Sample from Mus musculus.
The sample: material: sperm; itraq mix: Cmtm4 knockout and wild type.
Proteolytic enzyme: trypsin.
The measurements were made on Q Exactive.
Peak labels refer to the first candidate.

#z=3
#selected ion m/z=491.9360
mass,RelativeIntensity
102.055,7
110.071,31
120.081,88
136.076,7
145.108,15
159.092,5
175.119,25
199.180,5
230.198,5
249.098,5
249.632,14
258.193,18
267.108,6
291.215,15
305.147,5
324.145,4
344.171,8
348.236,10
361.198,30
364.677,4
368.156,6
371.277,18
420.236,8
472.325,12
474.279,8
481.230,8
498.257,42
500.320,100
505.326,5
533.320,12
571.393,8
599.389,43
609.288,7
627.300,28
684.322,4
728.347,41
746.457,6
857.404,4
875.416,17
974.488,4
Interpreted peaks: 500.32: b3; 120.08: Imm-F; 599.39: b4; 498.26: y3; 728.35: y5; 110.07: Imm-H; 361.20: y2; 627.30: y4; 175.12: y1; 258.19: b1; 371.28: b2; 875.42: y6; 145.11: intact tag; 249.63: y3++; 472.33: a3; 344.17: y2-NH3; 481.23: y3-NH3; 571.39: a4; 102.06: Imm-E; 609.29: y4-H2O; 368.16: internal TEH; 746.46: b5; 267.11: internal EH; 159.09: Imm-W; 230.20: a1; 249.10: internal EH-H2O; 305.15: y4-H2O++; 324.15: internal HW; 364.68: y5++; 974.49: y7; 857.40: y6-H2O
Putative peptide: (+144.10)-LLEVFTEHWR
Match confidence: very high
Mods: an iTRAQ 4-plex tag on the N-terminus
Elemental formula: C67[13C]3H104N17[15N]O17
Calculated monoisotopic mass: 1472.7898 Da
Backbone bonds with an ion: 9 of 9
Species: Mus musculus